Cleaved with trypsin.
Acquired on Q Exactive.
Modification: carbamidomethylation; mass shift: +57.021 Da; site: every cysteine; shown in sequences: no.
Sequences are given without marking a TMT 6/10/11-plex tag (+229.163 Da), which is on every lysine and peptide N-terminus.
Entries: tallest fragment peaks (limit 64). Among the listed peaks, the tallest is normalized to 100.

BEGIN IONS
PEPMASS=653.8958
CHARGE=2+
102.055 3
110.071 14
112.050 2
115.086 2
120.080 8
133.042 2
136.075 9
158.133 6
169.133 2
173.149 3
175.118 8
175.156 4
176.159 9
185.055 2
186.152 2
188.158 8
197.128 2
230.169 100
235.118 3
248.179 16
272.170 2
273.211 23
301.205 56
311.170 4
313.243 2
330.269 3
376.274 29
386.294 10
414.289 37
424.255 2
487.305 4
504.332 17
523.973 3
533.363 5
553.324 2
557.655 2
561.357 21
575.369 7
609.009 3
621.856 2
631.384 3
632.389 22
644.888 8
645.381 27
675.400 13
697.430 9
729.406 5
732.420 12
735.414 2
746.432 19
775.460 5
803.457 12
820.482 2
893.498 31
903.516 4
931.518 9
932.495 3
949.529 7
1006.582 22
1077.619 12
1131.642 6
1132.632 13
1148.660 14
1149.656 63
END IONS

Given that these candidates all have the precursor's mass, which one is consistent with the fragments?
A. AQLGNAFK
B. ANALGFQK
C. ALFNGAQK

Answer: C

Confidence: very high, 99%
Fragment assignments:
120.080,F immonium
230.169,tag ion
273.211,a1
301.205,b1
376.274,y1
386.294,a2
414.289,b2
487.305,y2-NH3
504.332,y2
533.363,a3
561.357,b3
575.369,y3
632.389,y4
644.888,precursor-H2O^2+
645.381,precursor-NH3^2+
675.400,b4
729.406,y5-NH3
732.420,b5
746.432,y5
775.460,a6
803.457,b6
893.498,y6
903.516,a7
931.518,b7
1006.582,y7